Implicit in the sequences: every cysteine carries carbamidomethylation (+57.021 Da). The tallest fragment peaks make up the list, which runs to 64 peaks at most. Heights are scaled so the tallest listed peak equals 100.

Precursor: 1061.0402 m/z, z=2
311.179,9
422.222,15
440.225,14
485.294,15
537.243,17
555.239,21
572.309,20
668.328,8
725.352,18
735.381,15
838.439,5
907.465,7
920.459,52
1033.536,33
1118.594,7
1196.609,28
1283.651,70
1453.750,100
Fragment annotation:
572.309  y5
735.381  y6 +Y
920.459  y8 +GQ
1033.536  y9 +I
1196.609  y10 +Y
1283.651  y11 +S
1453.750  y13 +GL
555.239  b6
668.328  b7 +L
725.352  b8 +G
838.439  b9 +L
907.465  b10-H2O
Best candidate: (-17.03)-QGGLTDLGLSYIGQYSPNVR (prob. 0.90)
Mods: cyclisation to pyroglutamate on the N-terminus
Formula: C94H145N25O31
Precursor mass error: +5.7 ppm
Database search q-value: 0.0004
Protein match: Coronatine-insensitive protein 1 (COI1, O04197)
Position in protein: 447-466
Observed mass: 2120.066 Da

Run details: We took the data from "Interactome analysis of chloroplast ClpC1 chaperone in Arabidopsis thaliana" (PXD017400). Organism of origin: Arabidopsis thaliana. Conditions of this sample: material: rosette leaf, StrepTactin affinity eluate. The proteins underwent trypsin digestion. Acquisition instrument: Q Exactive.